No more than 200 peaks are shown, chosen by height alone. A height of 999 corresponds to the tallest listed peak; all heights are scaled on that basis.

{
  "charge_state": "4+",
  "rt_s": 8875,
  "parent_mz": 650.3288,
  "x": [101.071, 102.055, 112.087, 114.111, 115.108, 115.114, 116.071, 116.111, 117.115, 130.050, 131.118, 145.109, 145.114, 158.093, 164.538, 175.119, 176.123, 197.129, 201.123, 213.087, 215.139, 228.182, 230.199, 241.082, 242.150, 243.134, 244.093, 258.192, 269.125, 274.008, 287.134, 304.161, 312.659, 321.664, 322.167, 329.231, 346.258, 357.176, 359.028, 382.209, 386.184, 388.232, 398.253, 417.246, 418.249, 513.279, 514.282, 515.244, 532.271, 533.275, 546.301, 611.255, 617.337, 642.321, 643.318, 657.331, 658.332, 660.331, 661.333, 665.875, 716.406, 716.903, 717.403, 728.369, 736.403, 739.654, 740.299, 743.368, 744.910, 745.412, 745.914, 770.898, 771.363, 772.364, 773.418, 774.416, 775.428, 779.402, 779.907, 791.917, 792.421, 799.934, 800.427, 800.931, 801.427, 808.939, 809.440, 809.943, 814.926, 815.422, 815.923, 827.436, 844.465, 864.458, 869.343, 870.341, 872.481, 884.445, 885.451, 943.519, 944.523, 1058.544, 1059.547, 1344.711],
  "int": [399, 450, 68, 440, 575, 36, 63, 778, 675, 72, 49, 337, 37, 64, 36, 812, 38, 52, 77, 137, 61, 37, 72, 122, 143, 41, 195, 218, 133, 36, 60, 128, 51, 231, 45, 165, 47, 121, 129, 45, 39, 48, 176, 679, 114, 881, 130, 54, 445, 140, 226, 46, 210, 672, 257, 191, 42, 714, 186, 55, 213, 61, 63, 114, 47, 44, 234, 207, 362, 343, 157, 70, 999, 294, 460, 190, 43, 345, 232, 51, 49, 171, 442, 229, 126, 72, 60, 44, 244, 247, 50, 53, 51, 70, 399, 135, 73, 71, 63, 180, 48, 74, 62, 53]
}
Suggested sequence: [+144.1021]-IAS[+79.9663]DEEIQGTK[+144.1021]DAVIQDLER
Confidence in the match: 99%
Competing matches: none found
PTMs: an iTRAQ 4-plex tag on the N-terminus, phosphorylation on S3 and an iTRAQ 4-plex tag on K11 | Molecular formula: C101[13C]6H181N28[15N]2O42P | Matched intensity: 87% | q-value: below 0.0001 | Measured neutral mass: 2597.286 Da | Order not fixed by the main ion series: S3-D4
Peak assignments: y1 (175.119), y2 (304.161), y3 (417.246), y4 (532.271), y5 (660.331), y6 (773.418), y7 (872.481), y8 (943.519), y9 (1058.544), y10(2+) (665.875), y11(2+) (716.406), y12(2+) (744.910), y13(2+) (808.939), b1 (258.192), b2 (329.231), b4 (611.255), b5 (740.299), b6 (869.343), y1-17 (158.093), y2-17 (287.134), y4-17 (515.244), y5-18(2+) (321.664), y12-17(2+) (736.403), y13-18(2+) (799.934), y13-17(2+) (800.427), b3-98 (398.253), b4-98 (513.279), b5-98 (642.321), b6-98 (771.363), b7-98 (884.445), b12-98(2+) (779.402), b13-98(2+) (814.926), b14-98(2+) (864.458), a1 (230.199), EI-28 internal (215.139), IQ internal (242.150), EI internal (243.134), QD internal (244.093), IQD internal (357.176), K[+144.1021]D internal (388.232), GTK[+144.1021]D internal (546.301), immonium Q (101.071), immonium E (102.055), immonium R-17 (112.087), cleaved tag (145.109), reporter ion (114.111), reporter ion (115.108), reporter ion (115.114), reporter ion (116.111), reporter ion (117.115), y1 iso1 (176.123), y5-18(2+) iso1 (322.167), y3 iso1 (418.249), b4-98 iso1 (514.282), y4 iso1 (533.275), y5 iso1 (661.333), y11(2+) iso1 (716.903), y11(2+) iso2 (717.403), y12(2+) iso1 (745.412), y12(2+) iso2 (745.914), b6-98 iso1 (772.364), y6 iso1 (774.416), b12-98(2+) iso1 (779.907), y13-17(2+) iso1 (800.931), y13-17(2+) iso2 (801.427), y13(2+) iso1 (809.440), y13(2+) iso2 (809.943), b13-98(2+) iso1 (815.422), b13-98(2+) iso2 (815.923), b6 iso1 (870.341), b7-98 iso1 (885.451), y8 iso1 (944.523), y9 iso1 (1059.547)

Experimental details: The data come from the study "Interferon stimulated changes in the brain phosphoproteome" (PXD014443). The sample was taken from Mus musculus. Sample conditions: material: primary astrocytes; extract: singly phosphorylated peptides; fraction: 2. Protease for the digest: trypsin. The spectra were recorded on Q Exactive.